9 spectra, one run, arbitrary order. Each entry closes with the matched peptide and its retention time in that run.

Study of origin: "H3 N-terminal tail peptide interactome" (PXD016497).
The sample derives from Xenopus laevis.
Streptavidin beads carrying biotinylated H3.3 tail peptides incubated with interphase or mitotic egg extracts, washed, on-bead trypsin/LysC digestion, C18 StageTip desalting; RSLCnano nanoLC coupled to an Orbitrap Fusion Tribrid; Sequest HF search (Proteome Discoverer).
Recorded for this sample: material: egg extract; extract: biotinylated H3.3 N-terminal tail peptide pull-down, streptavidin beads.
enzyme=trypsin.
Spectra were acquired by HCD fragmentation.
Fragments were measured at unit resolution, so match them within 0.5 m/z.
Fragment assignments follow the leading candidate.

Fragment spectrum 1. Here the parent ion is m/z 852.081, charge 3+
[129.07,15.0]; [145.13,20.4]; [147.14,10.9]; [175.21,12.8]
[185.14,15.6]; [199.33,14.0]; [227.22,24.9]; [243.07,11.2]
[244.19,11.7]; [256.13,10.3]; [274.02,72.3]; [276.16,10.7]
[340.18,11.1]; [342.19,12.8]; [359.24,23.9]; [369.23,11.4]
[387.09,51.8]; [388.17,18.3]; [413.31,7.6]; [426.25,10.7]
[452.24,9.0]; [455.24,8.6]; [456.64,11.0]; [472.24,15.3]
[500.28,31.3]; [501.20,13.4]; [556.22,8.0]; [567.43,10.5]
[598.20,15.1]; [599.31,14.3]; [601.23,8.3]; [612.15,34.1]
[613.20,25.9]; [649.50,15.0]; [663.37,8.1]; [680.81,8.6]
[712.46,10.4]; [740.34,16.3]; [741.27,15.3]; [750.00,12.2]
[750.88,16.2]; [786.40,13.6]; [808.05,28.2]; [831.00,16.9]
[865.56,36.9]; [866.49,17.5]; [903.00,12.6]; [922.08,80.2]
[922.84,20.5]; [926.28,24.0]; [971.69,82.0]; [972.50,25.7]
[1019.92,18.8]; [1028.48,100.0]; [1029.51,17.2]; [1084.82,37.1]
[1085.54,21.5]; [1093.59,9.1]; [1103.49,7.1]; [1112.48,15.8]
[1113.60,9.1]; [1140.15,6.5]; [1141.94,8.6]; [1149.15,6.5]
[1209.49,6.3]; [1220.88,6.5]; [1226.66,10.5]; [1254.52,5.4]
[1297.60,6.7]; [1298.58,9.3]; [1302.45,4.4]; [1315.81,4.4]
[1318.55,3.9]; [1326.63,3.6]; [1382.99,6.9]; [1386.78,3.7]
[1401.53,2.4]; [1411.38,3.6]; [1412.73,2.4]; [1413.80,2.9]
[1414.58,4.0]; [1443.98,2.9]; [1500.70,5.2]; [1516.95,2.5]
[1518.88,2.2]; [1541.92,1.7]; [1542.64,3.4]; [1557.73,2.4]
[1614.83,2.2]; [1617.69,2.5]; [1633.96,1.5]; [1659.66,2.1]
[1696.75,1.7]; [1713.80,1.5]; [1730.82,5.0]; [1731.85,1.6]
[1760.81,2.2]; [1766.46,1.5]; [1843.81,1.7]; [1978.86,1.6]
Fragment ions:
y1+ +R	175.21
y3+ +NH	426.25
y5+ +GE	612.15
y6+ +K	740.34
y7+ +W	926.28
y8+ +W	1112.48
y9+ +N	1226.66
y10+ +A	1297.60
y10++	649.50
y11+ +D	1412.73
y13+ +DS	1614.83
y13++	808.05
y14++ +D	865.56
y15++ +L	922.08
y16++ +V	971.69
y17++ +I	1028.48
y18++ +I	1084.82
b2+ +SG	145.13
b3+ +E	274.02
b4+ +I	387.09
b5+ +I	500.28
b7+ +IV	712.46
b8++ +L	413.31
y9-NH3+	1209.49
b3-H2O+	256.13
b4-H2O+	369.23
a5+	472.24
b4+ isotope	388.17
b5+ isotope	501.20
y8+ isotope	1113.60
Proposed peptide: SGEIIIVLDDSDANWWKGENHR
ID confidence: 99%
Recorded at 73.8 min

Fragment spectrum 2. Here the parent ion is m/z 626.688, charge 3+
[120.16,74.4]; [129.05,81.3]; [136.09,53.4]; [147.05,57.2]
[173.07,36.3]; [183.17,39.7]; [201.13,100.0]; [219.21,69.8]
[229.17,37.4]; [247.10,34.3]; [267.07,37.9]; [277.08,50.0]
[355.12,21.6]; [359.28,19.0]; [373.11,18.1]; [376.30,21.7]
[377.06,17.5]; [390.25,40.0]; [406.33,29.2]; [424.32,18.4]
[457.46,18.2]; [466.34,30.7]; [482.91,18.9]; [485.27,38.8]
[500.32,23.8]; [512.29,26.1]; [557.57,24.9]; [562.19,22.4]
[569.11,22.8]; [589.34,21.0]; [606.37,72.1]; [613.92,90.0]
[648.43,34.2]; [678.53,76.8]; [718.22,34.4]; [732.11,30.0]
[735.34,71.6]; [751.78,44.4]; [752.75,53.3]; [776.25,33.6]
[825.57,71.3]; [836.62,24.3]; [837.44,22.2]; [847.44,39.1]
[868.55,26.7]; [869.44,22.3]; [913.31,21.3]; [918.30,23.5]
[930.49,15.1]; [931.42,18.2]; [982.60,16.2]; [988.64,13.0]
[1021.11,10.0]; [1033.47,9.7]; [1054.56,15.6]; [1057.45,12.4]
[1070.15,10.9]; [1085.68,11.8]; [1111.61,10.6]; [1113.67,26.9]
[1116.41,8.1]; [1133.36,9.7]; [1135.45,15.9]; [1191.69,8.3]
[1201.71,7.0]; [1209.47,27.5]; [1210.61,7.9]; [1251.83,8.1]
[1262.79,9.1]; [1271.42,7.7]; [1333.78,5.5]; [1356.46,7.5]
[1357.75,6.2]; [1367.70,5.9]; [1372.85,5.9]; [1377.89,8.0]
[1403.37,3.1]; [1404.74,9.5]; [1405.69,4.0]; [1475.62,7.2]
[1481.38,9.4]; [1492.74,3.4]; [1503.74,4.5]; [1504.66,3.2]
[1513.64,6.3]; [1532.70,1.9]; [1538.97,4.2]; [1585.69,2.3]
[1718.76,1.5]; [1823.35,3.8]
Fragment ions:
y1+ +K	147.05
y3+ +LV	359.28
y9++	500.32
y10+ +N	1113.67
y10++	557.57
y11++ +L	613.92
y12++ +E	678.53
y14++ +FF	825.57
b2+ +EV	229.17
b3+ +F	376.30
b10++	589.34
b11+ +R	1333.78
y1-H2O+	129.05
y9-NH3+	982.60
a2+	201.13
F immonium	120.16
Proposed peptide: EVFFELNGQLRSVLVK
ID confidence: 99%
Recorded at 79.6 min

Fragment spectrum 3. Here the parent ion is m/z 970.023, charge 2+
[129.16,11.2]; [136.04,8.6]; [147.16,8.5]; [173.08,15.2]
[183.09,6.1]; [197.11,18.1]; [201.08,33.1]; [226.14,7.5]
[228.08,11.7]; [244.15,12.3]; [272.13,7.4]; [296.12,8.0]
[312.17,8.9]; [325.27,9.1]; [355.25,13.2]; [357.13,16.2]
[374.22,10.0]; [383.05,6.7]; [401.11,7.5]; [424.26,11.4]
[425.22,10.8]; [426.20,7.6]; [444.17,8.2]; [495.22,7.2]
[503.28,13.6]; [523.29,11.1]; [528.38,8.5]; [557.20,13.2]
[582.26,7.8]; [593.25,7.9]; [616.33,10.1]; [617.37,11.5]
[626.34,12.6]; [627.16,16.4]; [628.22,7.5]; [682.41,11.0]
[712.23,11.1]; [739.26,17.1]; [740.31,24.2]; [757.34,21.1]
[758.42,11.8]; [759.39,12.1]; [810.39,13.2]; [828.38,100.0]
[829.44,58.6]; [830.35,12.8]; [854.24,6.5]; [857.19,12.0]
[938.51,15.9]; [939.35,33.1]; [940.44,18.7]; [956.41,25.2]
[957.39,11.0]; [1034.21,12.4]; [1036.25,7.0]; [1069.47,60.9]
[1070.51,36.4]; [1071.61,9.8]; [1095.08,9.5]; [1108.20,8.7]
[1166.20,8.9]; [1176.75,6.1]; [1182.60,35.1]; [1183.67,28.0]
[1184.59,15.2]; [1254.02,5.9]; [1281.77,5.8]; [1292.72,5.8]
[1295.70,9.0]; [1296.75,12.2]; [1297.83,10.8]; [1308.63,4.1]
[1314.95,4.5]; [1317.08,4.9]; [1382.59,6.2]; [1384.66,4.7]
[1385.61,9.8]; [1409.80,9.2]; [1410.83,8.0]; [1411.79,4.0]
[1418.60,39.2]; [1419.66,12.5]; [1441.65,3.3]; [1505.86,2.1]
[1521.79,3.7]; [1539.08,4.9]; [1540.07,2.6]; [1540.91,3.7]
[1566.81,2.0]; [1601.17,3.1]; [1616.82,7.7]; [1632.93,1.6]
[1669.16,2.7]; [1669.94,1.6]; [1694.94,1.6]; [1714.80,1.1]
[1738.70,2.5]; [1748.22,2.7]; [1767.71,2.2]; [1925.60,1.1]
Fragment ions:
y1+ +K	147.16
y3+ +NL	374.22
y4+ +E	503.28
y5+ +L	616.33
y7+ +PD	828.38
y8+ +Q	956.41
y9+ +L	1069.47
y10+ +L	1182.60
y11+ +L	1295.70
y12+ +N	1409.80
b2+ +SL	201.08
b3+ +A	272.13
b4+ +E	401.11
b7+ +ENL	757.34
y3-NH3+	357.13
y7-H2O+	810.39
y8-H2O+	938.51
y8-NH3+	939.35
y13-NH3+	1521.79
b2-H2O+	183.09
b4-H2O+	383.05
b6-H2O+	626.34
b6-NH3+	627.16
b7-H2O+	739.26
b7-NH3+	740.31
b13-H2O+	1418.60
a2+	173.08
a3+	244.15
b6-NH3+ isotope	628.22
b7+ isotope	758.42
y7+ isotope	829.44
y8-NH3+ isotope	940.44
y8+ isotope	957.39
y9+ isotope	1070.51
y10+ isotope	1183.67
y12+ isotope	1410.83
Proposed peptide: SLAEENLLLQPDLENLK
ID confidence: 99%
Recorded at 86.9 min

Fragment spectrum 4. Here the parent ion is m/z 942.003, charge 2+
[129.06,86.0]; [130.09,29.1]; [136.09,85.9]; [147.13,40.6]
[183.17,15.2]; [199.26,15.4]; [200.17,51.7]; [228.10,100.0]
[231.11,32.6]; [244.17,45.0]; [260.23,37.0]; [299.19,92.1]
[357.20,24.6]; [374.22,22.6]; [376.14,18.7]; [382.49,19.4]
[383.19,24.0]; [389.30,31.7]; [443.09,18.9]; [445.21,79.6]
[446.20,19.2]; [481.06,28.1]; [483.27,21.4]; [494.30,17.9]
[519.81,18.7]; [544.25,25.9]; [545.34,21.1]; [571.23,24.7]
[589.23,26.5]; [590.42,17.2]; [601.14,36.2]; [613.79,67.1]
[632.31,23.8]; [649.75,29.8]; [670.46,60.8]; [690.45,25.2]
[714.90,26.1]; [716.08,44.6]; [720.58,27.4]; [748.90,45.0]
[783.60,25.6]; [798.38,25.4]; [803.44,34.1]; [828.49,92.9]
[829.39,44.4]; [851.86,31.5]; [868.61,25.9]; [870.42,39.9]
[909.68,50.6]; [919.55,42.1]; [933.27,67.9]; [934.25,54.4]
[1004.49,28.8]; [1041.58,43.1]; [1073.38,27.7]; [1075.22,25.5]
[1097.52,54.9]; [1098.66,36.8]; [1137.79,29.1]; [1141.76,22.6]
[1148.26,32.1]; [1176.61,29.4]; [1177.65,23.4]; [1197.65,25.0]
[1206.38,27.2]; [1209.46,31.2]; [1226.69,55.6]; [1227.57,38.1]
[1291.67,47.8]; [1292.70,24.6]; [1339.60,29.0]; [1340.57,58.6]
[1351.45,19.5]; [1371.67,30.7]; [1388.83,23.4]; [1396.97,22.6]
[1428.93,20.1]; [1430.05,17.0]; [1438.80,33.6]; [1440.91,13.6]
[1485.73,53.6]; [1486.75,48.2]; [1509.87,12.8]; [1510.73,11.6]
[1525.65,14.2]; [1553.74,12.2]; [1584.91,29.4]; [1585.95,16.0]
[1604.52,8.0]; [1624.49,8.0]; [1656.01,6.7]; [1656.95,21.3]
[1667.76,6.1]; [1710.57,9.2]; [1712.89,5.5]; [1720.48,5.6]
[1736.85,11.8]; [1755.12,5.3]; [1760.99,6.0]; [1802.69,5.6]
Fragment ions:
y1+ +K	147.13
y2+ +L	260.23
y3+ +N	374.22
y4+ +A	445.21
y5+ +V	544.25
y10+	1176.61
y11+ +D	1291.67
y12++ +H	714.90
y13+ +G	1485.73
y14+ +V	1584.91
y15+ +A	1656.01
y15++	828.49
b2+ +NL	228.10
b3+ +A	299.19
b10+	1097.52
b11+ +E	1226.69
b11++	613.79
b12+ +L	1339.60
b12++	670.46
b13+ +V	1438.80
b14+ +A	1509.87
b16+ +NL	1736.85
y1-H2O+	129.06
y3-NH3+	357.20
b7-NH3+	690.45
a2+	200.17
precursor-H2O++	933.27
Y immonium	136.09
y4+ isotope	446.20
b10+ isotope	1098.66
y10+ isotope	1177.65
b11+ isotope	1227.57
y11+ isotope	1292.70
y13+ isotope	1486.75
b14+ isotope	1510.73
y14+ isotope	1585.95
Proposed peptide: NLAVGHDNYIELVANLK
ID confidence: 99%
Recorded at 71.2 min

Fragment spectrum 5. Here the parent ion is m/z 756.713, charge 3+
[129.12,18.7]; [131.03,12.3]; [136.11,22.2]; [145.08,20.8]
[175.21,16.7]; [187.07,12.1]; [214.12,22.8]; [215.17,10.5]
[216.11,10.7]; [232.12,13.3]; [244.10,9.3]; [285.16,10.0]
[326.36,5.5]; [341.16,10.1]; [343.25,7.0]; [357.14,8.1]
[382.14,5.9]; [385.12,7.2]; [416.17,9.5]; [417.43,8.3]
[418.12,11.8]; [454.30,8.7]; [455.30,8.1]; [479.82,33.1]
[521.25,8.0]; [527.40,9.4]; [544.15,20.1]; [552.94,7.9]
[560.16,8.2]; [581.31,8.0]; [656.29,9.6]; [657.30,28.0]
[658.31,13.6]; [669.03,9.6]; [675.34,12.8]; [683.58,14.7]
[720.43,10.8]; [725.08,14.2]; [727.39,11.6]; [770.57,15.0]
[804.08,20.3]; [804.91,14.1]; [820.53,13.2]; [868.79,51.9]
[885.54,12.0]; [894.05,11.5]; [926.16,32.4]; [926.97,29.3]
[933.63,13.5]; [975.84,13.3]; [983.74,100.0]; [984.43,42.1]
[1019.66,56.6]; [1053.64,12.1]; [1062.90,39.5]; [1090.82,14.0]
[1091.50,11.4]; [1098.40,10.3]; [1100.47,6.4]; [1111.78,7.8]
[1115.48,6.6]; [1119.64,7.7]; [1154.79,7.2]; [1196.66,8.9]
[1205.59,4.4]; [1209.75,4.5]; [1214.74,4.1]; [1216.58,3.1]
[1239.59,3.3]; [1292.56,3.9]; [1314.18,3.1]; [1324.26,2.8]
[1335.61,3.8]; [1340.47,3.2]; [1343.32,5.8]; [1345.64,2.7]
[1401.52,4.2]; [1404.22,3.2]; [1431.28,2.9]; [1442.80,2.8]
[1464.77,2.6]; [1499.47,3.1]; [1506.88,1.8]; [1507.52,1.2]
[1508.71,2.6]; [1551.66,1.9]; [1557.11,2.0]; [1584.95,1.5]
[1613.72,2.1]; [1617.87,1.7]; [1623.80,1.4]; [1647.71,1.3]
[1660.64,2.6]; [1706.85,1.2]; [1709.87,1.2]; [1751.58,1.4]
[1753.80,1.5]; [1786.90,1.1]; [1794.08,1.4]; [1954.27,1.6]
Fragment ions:
y1+ +R	175.21
y3+ +LQ	416.17
y4+ +Q	544.15
y5+ +L	657.30
y6+ +L	770.57
y7+ +Y	933.63
y9+ +EF	1209.75
y10++ +R	683.58
y12++ +QI	804.08
y13++ +E	868.79
y14++ +D	926.16
y15+++ +D	656.29
y17++ +SA	1062.90
y18++ +G	1090.82
b2+ +SG	145.08
b3+ +S	232.12
b5+ +AD	418.12
b12+	1335.61
y4-NH3+	527.40
y17-H2O++	1053.64
b3-H2O+	214.12
b10-H2O++	521.25
b4-H2O+ or y2-H2O+	285.16
y15++ or b17++	983.74
Y immonium	136.11
y5+ isotope	658.31
Proposed peptide: SGSADDEQIREFYLLQLQR
ID confidence: 99%
Recorded at 73.4 min

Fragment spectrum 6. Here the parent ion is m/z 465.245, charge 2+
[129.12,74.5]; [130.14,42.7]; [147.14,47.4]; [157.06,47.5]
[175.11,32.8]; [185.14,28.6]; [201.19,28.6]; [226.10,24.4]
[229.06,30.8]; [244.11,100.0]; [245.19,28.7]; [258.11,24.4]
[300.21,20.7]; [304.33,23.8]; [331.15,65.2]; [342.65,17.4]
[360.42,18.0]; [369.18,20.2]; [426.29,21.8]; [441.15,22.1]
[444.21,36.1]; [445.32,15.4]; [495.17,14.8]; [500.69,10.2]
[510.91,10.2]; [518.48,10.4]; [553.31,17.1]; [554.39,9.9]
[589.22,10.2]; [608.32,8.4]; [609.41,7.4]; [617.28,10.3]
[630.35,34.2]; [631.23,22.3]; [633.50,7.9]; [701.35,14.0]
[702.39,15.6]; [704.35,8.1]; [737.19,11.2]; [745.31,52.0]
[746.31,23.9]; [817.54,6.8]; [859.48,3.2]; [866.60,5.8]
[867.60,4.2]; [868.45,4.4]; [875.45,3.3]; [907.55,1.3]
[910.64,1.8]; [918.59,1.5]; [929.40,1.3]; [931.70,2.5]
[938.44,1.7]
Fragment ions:
y1+ +K	147.14
y2+ +P	244.11
y3+ +S	331.15
y4+ +L	444.21
y5+ +W	630.35
y6+ +A	701.35
b3+ +GGN	229.06
b4+ +A	300.21
y1-H2O+	129.12
y2-H2O+	226.10
y4-H2O+	426.29
a3+	201.19
Proposed peptide: GGNAWLSPK
ID confidence: 99%
Recorded at 24.1 min

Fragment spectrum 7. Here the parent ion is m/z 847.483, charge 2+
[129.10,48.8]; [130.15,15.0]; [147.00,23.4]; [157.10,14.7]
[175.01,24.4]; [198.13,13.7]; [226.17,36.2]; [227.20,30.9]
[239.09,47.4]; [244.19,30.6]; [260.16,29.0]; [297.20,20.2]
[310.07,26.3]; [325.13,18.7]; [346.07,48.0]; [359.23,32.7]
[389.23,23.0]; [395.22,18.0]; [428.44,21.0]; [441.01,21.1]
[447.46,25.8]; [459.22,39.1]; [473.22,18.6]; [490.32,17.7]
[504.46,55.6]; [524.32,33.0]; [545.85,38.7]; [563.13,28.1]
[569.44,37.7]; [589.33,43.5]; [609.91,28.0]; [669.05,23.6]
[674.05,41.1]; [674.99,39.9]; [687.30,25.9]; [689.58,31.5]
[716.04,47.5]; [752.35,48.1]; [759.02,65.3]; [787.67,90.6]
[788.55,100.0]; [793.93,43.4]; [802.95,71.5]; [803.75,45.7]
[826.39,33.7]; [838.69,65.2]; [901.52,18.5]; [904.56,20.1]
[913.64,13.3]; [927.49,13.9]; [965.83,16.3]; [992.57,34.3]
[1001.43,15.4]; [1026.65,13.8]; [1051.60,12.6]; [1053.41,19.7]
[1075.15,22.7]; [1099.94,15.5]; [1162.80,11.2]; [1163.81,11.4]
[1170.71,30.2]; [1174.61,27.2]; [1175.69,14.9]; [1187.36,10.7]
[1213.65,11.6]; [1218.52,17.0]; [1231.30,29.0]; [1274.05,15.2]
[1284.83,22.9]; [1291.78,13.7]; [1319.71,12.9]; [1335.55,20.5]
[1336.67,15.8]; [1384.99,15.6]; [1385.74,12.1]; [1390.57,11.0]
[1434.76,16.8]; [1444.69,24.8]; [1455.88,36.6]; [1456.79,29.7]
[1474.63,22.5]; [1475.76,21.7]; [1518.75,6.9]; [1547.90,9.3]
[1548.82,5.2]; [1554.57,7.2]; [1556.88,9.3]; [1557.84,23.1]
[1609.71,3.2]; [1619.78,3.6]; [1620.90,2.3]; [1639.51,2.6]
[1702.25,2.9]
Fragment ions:
y1+ +K	147.00
y2+ +L	260.16
y3+ +V	359.23
y6+ +TQV	687.30
y11+	1170.71
y13+ +TL	1384.99
y14+ +A	1455.88
y15+ +T	1556.88
b2+ +HT	239.09
b3+ +A	310.07
b5+ +TL	524.32
b10++	504.46
b13+ +TQV	1335.55
b14+ +V	1434.76
b15+ +L	1547.90
y1-H2O+	129.10
b6-H2O+	563.13
b12-H2O+	1218.52
precursor-H2O++	838.69
b13+ isotope	1336.67
y14+ isotope	1456.79
b15+ isotope	1548.82
Proposed peptide: HTATLGQQGLTQVVLK
ID confidence: 99%
Recorded at 40.8 min

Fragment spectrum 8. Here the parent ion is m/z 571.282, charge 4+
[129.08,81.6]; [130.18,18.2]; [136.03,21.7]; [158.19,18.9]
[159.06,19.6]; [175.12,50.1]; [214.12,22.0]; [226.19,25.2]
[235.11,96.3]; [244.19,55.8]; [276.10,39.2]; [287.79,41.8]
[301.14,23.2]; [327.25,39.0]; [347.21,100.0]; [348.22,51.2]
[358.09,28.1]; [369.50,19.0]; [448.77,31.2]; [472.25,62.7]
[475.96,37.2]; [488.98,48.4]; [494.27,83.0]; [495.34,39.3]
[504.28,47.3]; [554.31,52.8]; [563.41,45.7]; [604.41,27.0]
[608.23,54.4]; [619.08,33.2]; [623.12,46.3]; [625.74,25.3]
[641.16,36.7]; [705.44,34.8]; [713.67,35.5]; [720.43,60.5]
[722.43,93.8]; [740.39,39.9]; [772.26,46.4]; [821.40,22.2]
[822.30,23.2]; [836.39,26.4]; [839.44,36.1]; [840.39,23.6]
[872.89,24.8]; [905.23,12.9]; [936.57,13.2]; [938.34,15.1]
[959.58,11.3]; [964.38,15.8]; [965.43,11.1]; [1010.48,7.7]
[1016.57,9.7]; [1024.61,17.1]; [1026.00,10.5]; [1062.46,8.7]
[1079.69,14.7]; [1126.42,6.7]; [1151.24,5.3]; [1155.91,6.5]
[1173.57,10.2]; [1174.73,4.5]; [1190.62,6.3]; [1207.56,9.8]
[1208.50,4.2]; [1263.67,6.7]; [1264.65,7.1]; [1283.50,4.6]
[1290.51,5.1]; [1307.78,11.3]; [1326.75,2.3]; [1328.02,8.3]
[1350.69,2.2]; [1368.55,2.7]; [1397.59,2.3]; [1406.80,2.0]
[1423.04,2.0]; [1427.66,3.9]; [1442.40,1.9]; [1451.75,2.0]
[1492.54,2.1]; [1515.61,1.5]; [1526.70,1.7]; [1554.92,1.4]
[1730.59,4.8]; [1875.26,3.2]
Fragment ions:
y1+ +R	175.12
y2+ +T	276.10
y3+ +A	347.21
y4+ +F	494.27
y5+ +N	608.23
y9+	964.38
y10+ +D	1079.69
y11+ +K	1207.56
y11++	604.41
y14++ +VHV	772.26
y19++	1024.61
b2+ +HP	235.11
b6+	641.16
b7+ +V	740.39
b8+ +V	839.44
b9++ +H	488.98
y10-NH3+	1062.46
y11-NH3+	1190.62
b18-H2O++	959.58
y6+ or y13++	722.43
y15++ or b8-H2O+	821.40
b8+ isotope	840.39
y9+ isotope	965.43
y11+ isotope	1208.50
Proposed peptide: HPGSFDVVHVKDANGNNFATR
ID confidence: 99%
Recorded at 19.1 min

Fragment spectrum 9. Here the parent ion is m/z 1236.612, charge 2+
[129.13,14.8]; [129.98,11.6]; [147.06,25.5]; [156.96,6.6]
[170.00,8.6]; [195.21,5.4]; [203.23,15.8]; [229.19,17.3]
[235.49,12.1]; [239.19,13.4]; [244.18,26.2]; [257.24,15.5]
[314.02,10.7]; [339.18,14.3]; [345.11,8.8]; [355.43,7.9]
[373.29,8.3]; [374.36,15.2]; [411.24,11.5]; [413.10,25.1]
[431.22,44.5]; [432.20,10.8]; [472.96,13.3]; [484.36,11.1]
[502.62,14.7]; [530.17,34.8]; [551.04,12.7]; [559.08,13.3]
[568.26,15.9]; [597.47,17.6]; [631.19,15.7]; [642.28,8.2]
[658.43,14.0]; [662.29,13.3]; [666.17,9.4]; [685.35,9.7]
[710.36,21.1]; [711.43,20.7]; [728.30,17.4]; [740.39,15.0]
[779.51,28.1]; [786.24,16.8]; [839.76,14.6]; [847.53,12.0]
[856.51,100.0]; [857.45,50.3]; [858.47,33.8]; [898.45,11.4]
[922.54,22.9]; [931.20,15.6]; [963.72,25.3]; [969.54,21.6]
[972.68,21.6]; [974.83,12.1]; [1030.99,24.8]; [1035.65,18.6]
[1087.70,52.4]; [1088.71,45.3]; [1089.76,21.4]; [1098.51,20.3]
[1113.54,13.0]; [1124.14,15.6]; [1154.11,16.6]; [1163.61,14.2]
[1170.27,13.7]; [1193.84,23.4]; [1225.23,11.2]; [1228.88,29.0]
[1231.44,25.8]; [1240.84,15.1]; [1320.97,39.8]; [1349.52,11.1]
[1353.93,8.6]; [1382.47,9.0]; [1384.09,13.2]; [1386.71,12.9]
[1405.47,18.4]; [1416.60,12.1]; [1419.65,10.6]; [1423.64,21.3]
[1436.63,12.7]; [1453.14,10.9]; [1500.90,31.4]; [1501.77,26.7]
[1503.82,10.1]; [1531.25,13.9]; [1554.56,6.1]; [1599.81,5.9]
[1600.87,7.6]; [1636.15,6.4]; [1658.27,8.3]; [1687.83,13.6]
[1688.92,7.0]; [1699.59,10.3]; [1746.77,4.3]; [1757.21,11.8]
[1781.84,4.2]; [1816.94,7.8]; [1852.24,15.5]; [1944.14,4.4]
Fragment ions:
y1+ +K	147.06
y3+ +LL	373.29
y5+ +EE	631.19
y7+ +PK	856.51
y8+ +I	969.54
y13+	1500.90
b2+ +SD	203.23
b4+ +LD	431.22
b5+ +V	530.17
b6+ +Q	658.43
b7+ +Q	786.24
b9+ +WD	1087.70
b13+	1503.82
y1-H2O+	129.13
y3-H2O+	355.43
y4-H2O+	484.36
b4-H2O+	413.10
b12-H2O+	1386.71
b14-NH3+	1599.81
b4+ isotope	432.20
y7+ isotope	857.45
b9+ isotope	1088.71
y13+ isotope	1501.77
Proposed peptide: SDLDVQQWDSDDVIPKEELLK
ID confidence: 99%
Recorded at 79.1 min